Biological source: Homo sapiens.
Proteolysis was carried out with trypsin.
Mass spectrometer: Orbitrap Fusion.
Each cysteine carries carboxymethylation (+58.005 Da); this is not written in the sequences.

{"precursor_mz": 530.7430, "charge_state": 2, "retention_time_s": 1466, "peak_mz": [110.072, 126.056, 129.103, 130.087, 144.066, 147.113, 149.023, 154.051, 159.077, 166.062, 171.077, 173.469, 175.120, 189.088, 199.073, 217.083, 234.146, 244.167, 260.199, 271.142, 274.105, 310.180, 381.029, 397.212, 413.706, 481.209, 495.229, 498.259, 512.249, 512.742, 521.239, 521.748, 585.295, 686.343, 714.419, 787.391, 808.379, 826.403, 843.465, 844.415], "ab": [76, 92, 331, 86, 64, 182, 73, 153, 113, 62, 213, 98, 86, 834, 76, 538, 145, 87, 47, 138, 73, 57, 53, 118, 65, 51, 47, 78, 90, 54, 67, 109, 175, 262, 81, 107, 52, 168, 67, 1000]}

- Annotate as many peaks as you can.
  [(129.103, "y1-H2O"), (130.087, "y1-NH3"), (147.113, "y1"), (159.077, "internal-GT"), (189.088, "a2"), (199.073, "b2-H2O"), (217.083, "b2"), (274.105, "b3"), (310.180, "y2"), (397.212, "y3"), (413.706, "y8-H2O(2+)"), (498.259, "y4"), (521.748, "precursor-H2O(2+)"), (585.295, "y5"), (686.343, "y6"), (787.391, "y7"), (826.403, "y8-H2O"), (844.415, "y8")]

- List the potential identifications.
  SEGTTSTSYK [0.99]